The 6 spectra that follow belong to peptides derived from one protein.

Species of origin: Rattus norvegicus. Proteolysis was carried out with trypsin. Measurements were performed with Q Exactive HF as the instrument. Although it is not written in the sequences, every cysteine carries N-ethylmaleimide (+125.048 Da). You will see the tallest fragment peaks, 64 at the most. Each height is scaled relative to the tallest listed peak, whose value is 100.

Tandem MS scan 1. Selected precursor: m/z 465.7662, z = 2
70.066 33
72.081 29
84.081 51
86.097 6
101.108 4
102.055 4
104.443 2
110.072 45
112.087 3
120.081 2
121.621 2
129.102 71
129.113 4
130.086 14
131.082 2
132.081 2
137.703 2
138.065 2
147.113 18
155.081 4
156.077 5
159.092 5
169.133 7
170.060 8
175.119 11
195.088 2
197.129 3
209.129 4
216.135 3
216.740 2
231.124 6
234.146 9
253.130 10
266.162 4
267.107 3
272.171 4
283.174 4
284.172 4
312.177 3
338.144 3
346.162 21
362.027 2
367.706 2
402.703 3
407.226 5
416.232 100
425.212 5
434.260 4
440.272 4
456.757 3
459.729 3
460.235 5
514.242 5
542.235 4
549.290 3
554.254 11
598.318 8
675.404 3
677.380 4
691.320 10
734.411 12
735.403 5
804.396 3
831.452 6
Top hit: VPGKDTVSK
Assignment confidence: firm, 99%
Peaks accounted for: 70.066 -> imm(P), 72.081 -> imm(V), 84.081 -> imm(K-NH3), 101.108 -> imm(K), 129.102 -> y1-H2O, 130.086 -> y1-NH3, 147.113 -> y1, 155.081 -> internal-PG, 169.133 -> a2, 197.129 -> b2, 216.135 -> y2-H2O, 234.146 -> y2, 367.706 -> y7++, 407.226 -> y8-H2O++, 416.232 -> y8++, 434.260 -> y4, 456.757 -> precursor-H2O++, 549.290 -> y5, 598.318 -> b6, 677.380 -> y6, 734.411 -> y7, 831.452 -> y8
Probable co-eluting peptide: KLHEYSR (2+, m/z 466.75): 175.119 -> y1, 425.212 -> y3, 554.254 -> y4, 691.320 -> y5, 804.396 -> y6

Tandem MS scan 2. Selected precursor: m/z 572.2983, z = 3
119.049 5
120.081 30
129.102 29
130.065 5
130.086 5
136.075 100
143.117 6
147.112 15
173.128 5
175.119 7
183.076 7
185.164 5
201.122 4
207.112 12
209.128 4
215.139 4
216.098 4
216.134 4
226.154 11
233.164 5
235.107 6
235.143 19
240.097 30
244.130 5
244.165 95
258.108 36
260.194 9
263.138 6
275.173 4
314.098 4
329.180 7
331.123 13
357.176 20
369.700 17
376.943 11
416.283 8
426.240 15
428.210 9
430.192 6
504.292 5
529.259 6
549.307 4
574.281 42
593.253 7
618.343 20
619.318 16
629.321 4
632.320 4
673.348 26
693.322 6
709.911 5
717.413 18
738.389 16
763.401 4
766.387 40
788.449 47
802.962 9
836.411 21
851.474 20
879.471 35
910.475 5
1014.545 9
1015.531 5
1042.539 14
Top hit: AYLRDFIYVSQDPK
Assignment confidence: firm, 99%
Peaks accounted for: 120.081 -> imm(F), 129.102 -> y1-H2O, 130.086 -> y1-NH3, 136.075 -> imm(Y), 147.112 -> y1, 207.112 -> a2, 216.098 -> internal-SQ, 226.154 -> y2-H2O, 235.107 -> b2, 235.143 -> internal-YV-CO, 244.130 -> y4++, 244.165 -> y2, 263.138 -> internal-YV, 331.123 -> internal-SQD, 430.192 -> internal-VSQD, 504.292 -> b4, 574.281 -> y5, 619.318 -> b5, 673.348 -> y6, 738.389 -> a6, 766.387 -> b6, 836.411 -> y7, 851.474 -> a7, 879.471 -> b7, 1042.539 -> b8

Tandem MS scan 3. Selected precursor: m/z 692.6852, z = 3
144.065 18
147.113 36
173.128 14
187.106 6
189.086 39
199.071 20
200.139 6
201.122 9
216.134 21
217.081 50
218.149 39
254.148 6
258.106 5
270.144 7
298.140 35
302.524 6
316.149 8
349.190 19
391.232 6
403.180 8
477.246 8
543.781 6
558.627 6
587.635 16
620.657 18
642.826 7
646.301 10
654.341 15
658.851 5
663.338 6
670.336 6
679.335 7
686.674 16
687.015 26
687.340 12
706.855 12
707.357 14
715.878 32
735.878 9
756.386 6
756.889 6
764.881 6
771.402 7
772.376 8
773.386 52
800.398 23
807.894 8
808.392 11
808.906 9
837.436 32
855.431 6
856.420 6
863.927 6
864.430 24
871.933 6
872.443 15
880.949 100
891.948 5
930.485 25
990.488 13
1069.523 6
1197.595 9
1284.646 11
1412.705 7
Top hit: DTVSKDNGIRPSSLEQMAK
Assignment confidence: firm, 99%
Peaks accounted for: 147.113 -> y1, 187.106 -> internal-VS, 189.086 -> a2, 199.071 -> b2-H2O, 200.139 -> y2-H2O, 201.122 -> y2-NH3, 216.134 -> internal-SK, 217.081 -> b2, 218.149 -> y2, 258.106 -> internal-EQ, 298.140 -> b3-H2O, 316.149 -> b3, 349.190 -> y3, 403.180 -> b4, 477.246 -> y4, 543.781 -> b10++, 587.635 -> y16+++, 620.657 -> y17+++, 646.301 -> b6, 654.341 -> y18+++, 658.851 -> y12++, 670.336 -> b13-H2O++, 679.335 -> b13++, 686.674 -> precursor-H2O+++, 687.015 -> precursor-NH3+++, 707.357 -> y13-NH3++, 715.878 -> y13++, 735.878 -> b14++, 764.881 -> y14-NH3++, 773.386 -> y14++, 800.398 -> b15++, 837.436 -> y15++, 855.431 -> b16-H2O++, 864.430 -> b16++, 872.443 -> y16-NH3++, 880.949 -> y16++, 930.485 -> y17++, 990.488 -> y9, 1069.523 -> b10-NH3

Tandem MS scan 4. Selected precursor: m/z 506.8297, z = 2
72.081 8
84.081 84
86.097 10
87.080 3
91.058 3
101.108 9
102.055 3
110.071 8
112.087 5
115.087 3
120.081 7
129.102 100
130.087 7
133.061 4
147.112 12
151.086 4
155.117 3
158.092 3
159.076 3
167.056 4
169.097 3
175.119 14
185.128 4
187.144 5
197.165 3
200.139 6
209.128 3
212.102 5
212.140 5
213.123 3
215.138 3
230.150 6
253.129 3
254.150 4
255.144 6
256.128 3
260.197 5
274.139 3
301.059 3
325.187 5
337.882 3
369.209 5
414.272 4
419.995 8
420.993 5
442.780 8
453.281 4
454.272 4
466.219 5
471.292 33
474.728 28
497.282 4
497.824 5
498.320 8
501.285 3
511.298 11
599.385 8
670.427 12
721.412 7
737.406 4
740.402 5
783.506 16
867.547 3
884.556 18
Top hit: KTLAKPNLK
Assignment confidence: firm, 99%
Peaks accounted for: 84.081 -> imm(K-NH3), 86.097 -> imm(L/I), 101.108 -> a1, 129.102 -> y1-H2O, 130.087 -> y1-NH3, 147.112 -> y1, 212.140 -> b2-H2O, 213.123 -> b2-NH3, 230.150 -> b2, 260.197 -> y2, 325.187 -> internal-PNL, 414.272 -> b4, 442.780 -> y8++, 453.281 -> y4-H2O, 471.292 -> y4, 497.824 -> precursor-H2O++, 498.320 -> precursor-NH3++, 599.385 -> y5, 670.427 -> y6, 783.506 -> y7, 884.556 -> y8

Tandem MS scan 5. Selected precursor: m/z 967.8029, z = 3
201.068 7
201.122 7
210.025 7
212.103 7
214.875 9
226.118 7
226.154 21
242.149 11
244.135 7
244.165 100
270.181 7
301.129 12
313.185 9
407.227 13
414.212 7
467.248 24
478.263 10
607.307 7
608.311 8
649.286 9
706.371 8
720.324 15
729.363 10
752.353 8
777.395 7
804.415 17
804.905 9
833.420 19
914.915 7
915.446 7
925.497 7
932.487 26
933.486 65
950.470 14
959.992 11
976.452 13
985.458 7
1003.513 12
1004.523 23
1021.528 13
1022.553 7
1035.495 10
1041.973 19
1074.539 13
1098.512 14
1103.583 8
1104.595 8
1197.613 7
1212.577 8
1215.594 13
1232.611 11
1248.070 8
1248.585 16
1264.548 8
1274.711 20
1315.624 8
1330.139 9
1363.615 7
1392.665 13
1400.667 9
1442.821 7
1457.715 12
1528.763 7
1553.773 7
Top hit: KDGGQYALVAACAAGGQGHAMIVEAYPK
Assignment confidence: firm, 99%
Peaks accounted for: 226.118 -> b2-H2O, 226.154 -> y2-H2O, 242.149 -> internal-VAA, 244.165 -> y2, 407.227 -> y3, 467.248 -> y8-NH3++, 478.263 -> y4, 607.307 -> y5, 608.311 -> y11++, 649.286 -> b6, 706.371 -> y6, 720.324 -> b7, 729.363 -> y14++, 833.420 -> b8, 915.446 -> b9-NH3, 932.487 -> b9, 933.486 -> y8-NH3, 976.452 -> b20++, 985.458 -> y19++, 1003.513 -> b10, 1004.523 -> y9-NH3, 1021.528 -> y9, 1041.973 -> b21++, 1074.539 -> b11, 1098.512 -> b22++, 1197.613 -> y11-H2O, 1212.577 -> b24++, 1215.594 -> y11, 1248.070 -> b25++, 1400.667 -> y13, 1457.715 -> y14, 1528.763 -> y15

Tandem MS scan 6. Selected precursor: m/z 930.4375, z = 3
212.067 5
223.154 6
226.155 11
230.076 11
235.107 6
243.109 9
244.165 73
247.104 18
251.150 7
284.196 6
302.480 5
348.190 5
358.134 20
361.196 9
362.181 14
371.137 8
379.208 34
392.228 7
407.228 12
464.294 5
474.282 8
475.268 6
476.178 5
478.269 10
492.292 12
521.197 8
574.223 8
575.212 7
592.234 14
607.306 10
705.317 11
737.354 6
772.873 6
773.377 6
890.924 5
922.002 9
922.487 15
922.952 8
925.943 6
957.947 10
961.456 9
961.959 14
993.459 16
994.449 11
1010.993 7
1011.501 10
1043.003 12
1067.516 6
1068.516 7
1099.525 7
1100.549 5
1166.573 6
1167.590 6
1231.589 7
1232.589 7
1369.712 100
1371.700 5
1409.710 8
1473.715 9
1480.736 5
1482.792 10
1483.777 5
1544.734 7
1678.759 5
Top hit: DGGQYALVAACAAGGQGHAM(+15.99)IVEAYPK
Assignment confidence: firm, 99%
Peaks accounted for: 212.067 -> b3-H2O, 226.155 -> y2-H2O, 230.076 -> b3, 243.109 -> internal-GGQ, 244.165 -> y2, 284.196 -> internal-ALV, 348.190 -> internal-YAL, 358.134 -> b4, 371.137 -> internal-AAC, 407.228 -> y3, 478.269 -> y4, 521.197 -> b5, 574.223 -> b6-H2O, 575.212 -> b6-NH3, 592.234 -> b6, 607.306 -> y5, 705.317 -> b7, 737.354 -> y14++, 772.873 -> y15++, 773.377 -> y15++ 13C, 925.943 -> y18-CH4SO++, 957.947 -> y18++, 961.456 -> y19-CH4SO++, 961.959 -> y19-CH4SO++ 13C, 993.459 -> y19++, 1010.993 -> y20-CH4SO++, 1011.501 -> y20-CH4SO++ 13C, 1043.003 -> y20++, 1099.525 -> y21++, 1409.710 -> y14-CH4SO, 1473.715 -> y14, 1544.734 -> y15
Probable co-eluting peptide: QLHIPTMENGPELILR (2+, m/z 931.00): 379.208 -> b3, 492.292 -> b4, 1369.712 -> y12, 1482.792 -> y13

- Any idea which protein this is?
  Trifunctional enzyme subunit beta, mitochondrial (Hadhb, Q60587).

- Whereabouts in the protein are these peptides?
  KTLAKPNLK (45-53), VPGKDTVSK (270-278), DTVSKDNGIRPSSLEQMAK (274-292), AYLRDFIYVSQDPK (336-349), KDGGQYALVAACAAGGQGHAMIVEAYPK (448-475), DGGQYALVAACAAGGQGHAMIVEAYPK (449-475).

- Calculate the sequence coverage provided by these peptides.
  74 of its 475 residues (16%).